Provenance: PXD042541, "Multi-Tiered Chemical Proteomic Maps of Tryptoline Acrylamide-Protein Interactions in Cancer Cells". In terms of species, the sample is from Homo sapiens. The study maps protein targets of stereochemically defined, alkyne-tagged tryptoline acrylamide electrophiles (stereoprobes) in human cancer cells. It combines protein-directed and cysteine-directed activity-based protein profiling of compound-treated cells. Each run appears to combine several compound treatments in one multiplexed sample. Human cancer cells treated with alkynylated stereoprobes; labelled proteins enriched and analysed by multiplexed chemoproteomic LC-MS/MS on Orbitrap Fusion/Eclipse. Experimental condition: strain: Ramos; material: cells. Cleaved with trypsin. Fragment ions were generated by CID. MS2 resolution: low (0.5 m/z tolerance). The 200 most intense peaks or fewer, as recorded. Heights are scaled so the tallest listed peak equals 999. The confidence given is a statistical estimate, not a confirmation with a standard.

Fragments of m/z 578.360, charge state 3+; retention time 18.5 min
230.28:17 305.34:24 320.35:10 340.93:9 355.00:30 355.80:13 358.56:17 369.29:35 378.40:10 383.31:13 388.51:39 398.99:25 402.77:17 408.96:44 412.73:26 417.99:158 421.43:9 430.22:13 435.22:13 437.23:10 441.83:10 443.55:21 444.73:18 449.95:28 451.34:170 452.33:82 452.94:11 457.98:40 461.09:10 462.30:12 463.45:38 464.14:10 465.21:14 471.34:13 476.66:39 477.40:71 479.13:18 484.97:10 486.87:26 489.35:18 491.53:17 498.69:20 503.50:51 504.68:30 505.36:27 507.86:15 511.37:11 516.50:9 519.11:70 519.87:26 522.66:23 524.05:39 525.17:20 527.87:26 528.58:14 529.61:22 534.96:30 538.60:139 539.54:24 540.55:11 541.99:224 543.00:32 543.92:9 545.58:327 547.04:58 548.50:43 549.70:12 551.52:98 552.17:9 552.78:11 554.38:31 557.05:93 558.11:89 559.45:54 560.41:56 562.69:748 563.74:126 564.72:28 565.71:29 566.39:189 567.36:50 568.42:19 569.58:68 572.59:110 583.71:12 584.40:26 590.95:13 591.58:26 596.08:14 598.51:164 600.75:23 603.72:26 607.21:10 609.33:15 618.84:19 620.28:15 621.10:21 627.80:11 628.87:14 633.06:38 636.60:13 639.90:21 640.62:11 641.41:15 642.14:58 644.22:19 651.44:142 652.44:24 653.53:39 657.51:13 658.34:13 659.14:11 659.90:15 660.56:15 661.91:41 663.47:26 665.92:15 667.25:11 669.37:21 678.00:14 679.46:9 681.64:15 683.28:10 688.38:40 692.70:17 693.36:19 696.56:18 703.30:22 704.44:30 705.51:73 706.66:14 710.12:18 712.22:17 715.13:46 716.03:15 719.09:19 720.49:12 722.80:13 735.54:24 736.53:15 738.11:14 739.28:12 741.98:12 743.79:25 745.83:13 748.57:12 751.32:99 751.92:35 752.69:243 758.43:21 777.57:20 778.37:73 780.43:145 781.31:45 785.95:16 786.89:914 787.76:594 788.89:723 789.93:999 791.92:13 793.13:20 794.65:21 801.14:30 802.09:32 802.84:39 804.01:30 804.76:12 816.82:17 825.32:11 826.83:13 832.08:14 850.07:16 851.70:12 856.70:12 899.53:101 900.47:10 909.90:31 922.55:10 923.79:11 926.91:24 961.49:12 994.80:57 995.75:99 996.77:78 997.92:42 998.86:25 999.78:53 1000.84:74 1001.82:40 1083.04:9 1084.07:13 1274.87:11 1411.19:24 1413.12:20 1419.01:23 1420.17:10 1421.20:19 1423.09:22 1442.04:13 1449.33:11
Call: [TMTpro]-K[TMTpro]SEELSK[TMTpro]
Posterior probability: 0.90
Formula: C58[13C]21H136N12[15N]6O23
Monoisotopic mass: 1732.0552 Da
Cleavages seen: 4 of 6
Organism: Homo sapiens
Order not fixed by the main ion series: K1-E3
Fragment ions: y1 (451.34), y2 (538.60), y2 isotope (539.54), b4 2+ (541.99), precursor-H2O 3+ (572.59), b5 2+ (598.51), y3 (651.44), y3 isotope (652.44), y4 (780.43), y4 isotope (781.31)